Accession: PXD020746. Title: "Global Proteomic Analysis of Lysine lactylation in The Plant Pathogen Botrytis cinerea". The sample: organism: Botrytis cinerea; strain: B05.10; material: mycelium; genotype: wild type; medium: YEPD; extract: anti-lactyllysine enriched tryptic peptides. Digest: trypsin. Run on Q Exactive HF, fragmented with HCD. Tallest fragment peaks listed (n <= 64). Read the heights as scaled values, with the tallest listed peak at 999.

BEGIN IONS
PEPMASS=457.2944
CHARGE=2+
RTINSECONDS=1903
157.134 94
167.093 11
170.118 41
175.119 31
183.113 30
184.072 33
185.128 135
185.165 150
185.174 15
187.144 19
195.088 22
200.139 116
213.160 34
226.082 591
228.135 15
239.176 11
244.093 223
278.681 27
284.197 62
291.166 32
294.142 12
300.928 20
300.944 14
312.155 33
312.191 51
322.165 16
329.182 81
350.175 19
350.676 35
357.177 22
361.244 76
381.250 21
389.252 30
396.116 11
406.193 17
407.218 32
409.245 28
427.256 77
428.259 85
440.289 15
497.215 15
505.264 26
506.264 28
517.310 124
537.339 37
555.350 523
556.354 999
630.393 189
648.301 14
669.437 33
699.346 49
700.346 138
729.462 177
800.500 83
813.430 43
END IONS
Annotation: 175.12: y1 +R | 389.25: y2 +K[hydroxyisobutyryl] | 517.31: y3 +Q | 630.39: y4 +L | 729.46: y5 +V | 800.50: y6 +A | 185.13: b2 +LA | 284.20: b3 +V | 157.13: a2
Call: LAVLQK[hydroxyisobutyryl]R
P(correct): 90%
Close rivals: none close
Modified residues: hydroxyisobutyrylation on K6
Formula: C41H76N12O11
Monoisotopic mass: 912.5757 Da
Precursor neutral mass: 912.574 Da
Order taken from the database: none